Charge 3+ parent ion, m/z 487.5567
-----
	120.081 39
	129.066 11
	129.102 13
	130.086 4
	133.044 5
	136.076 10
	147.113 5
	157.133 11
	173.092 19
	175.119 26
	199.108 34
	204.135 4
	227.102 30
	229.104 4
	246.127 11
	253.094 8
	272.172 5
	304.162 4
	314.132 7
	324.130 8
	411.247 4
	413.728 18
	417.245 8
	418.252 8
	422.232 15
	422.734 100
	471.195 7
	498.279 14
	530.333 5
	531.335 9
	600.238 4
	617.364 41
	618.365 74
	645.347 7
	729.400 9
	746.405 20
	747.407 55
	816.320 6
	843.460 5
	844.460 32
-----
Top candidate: HDAFETDFSVHR
Match confidence: 0.99
Not ruled out: none in contention
Formula: C64H89N19O21; Error: +0.2 ppm; Explained intensity: 18%; Backbone bonds with an ion: 8 of 11
Annotated peaks:
y1: 175.119
y3: 411.247
y4: 498.279
y5: 645.347
b2: 253.094
b3: 324.130
b4: 471.195
b5: 600.238
b7: 816.320
immonium F: 120.081

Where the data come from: Protein cleavage by trypsin. The mass spectrometer was Q Exactive HF.